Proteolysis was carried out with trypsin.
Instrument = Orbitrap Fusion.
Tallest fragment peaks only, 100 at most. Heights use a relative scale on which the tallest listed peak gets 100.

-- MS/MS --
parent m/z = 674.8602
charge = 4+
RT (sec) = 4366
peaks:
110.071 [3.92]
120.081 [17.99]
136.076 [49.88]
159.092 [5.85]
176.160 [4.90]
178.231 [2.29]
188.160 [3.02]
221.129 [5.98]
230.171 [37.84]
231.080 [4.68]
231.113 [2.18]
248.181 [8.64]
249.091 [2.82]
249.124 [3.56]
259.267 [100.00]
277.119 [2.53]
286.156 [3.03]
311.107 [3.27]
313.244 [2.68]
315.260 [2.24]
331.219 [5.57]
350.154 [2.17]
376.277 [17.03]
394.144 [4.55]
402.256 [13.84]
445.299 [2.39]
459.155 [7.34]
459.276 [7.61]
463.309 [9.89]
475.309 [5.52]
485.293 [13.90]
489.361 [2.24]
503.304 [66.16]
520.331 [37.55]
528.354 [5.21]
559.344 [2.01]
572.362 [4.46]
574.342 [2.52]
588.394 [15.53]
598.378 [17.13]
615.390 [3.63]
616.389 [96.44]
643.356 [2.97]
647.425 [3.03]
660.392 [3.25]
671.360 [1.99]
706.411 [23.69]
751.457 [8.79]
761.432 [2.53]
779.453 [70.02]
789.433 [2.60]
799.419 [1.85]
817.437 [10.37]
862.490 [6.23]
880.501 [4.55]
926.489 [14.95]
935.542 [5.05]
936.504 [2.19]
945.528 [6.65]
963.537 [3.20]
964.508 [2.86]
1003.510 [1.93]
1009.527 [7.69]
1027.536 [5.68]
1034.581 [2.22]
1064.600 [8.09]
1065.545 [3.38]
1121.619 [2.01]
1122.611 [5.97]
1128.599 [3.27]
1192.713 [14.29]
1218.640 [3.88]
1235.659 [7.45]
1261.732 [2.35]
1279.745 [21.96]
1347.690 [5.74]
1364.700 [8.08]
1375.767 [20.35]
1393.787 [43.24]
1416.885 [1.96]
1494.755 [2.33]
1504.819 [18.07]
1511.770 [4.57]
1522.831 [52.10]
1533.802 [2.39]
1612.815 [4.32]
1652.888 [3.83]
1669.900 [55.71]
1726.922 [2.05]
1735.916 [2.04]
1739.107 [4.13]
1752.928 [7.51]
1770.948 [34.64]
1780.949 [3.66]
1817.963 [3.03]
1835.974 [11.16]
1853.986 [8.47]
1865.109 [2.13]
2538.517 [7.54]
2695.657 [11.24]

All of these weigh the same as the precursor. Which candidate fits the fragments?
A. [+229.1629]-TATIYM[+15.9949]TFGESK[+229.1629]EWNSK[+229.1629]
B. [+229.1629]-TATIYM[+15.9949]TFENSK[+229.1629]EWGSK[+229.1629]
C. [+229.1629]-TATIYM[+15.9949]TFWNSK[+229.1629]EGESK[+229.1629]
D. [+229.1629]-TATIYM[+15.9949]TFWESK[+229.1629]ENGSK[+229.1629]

Answer: B

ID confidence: 0.99
Peak assignments:
616.389 → b4
779.453 → b5
503.304 → b3
1669.900 → y10
1522.831 → y9
136.076 → immonium Y
1393.787 → y8
230.171 → cleaved tag
520.331 → y3
1770.948 → y11
706.411 → y4
1279.745 → y7
1375.767 → y8-H2O
1504.819 → y9-H2O
120.081 → immonium F
598.378 → b4-H2O
376.277 → y1
588.394 → a4
926.489 → b6
1192.713 → y6
485.293 → b3-H2O
402.256 → b2
817.437 → y5-H2O
463.309 → y2
751.457 → a5
1853.986 → y12-CH4SO
1009.527 → b7-H2O
1752.928 → y11-H2O
862.490 → b6-CH4SO
221.129 → internal-TF-CO
159.092 → immonium W
1027.536 → b7
331.219 → b1
475.309 → a3
231.080 → internal-M[+15.9949]T-H2O
1652.888 → y10-NH3
249.124 → internal-TF
311.107 → internal-YM[+15.9949]
963.537 → b7-CH4SO
249.091 → internal-M[+15.9949]T
277.119 → internal-FE
574.342 → internal-SK[+229.1629]E
445.299 → y2-H2O
1261.732 → y7-H2O
231.113 → internal-TF-H2O
559.344 → internal-NSK[+229.1629]